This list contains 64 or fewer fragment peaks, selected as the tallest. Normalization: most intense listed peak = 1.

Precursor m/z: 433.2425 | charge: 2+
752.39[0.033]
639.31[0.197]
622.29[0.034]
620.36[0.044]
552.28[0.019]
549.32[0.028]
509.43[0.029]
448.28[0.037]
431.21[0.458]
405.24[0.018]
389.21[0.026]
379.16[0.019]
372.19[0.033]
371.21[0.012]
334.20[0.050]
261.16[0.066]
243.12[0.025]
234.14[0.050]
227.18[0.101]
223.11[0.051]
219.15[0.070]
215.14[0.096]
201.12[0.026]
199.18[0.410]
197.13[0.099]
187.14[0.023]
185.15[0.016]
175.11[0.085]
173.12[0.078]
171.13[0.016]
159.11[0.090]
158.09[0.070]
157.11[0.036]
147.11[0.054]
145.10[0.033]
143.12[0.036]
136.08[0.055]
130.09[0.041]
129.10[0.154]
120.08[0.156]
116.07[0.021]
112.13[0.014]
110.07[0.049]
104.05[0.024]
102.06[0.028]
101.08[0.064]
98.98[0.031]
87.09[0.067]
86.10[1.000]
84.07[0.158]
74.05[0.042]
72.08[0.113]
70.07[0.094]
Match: LLSYQNK
Match confidence: 99%
Also possible: none
Modified residues: none | Formula: C39H64N10O12 | Theoretical neutral mass: 864.4705 Da | Matched intensity: 45% | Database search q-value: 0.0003 | Residues whose order the peaks leave open: none
Peak annotations:
immonium L/I	86.10
y1-NH3	130.09
immonium Y	136.08
y1	147.11
a2	199.18
int. LS	201.12
b2	227.18
y2	261.16
y3-NH3	372.19
int. SYQ	379.16
y3	389.21
y4	552.28
y5-NH3	622.29
y5	639.31
y6	752.39

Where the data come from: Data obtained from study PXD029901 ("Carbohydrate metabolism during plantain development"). Origin (species): Musa AAB Group. Conditions of this sample: material: fruit pulp; extract: phenol extraction, ammonium acetate precipitation, tryptic digest. Digestion protease: trypsin. The spectra were recorded on Q Exactive.